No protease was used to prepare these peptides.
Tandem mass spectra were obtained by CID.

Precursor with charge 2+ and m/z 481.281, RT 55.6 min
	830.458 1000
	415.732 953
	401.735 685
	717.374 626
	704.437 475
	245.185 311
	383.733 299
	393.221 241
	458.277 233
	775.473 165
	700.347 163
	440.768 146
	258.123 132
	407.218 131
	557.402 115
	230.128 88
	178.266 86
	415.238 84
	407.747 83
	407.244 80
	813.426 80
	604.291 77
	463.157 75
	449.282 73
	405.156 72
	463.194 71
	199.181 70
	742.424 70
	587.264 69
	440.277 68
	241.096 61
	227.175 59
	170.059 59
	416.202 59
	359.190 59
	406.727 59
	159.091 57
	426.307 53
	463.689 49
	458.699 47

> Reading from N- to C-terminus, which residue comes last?
L/I, that is, leucine or isoleucine.

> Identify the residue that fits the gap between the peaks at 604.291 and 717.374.
The two peaks differ by 113.083; this matches leucine or isoleucine (L/I), residue mass 113.084.

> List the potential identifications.
WAM(ox)KALLI
Est. probability: 0.99

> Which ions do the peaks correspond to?
159.091 [imm W]; 227.175 [y2-H2O]; 230.128 [a2]; 245.185 [y2]; 258.123 [b2]; 359.190 [b6^2]; 405.156 [b3]; 406.727 [b7-H2O^2]; 407.218 [b7-NH3^2]; 415.732 [b7^2]; 426.307 [int KALL]; 449.282 [prec-CH4SO^2]; 557.402 [y5]; 587.264 [b5-NH3]; 604.291 [b5]; 700.347 [b6-NH3]; 704.437 [y6]; 717.374 [b6]; 775.473 [y7]; 813.426 [b7-NH3]; 830.458 [b7]

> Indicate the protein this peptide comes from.
Phosphatidylserine synthase 1 (PTDSS1, P48651), residues 176 to 183.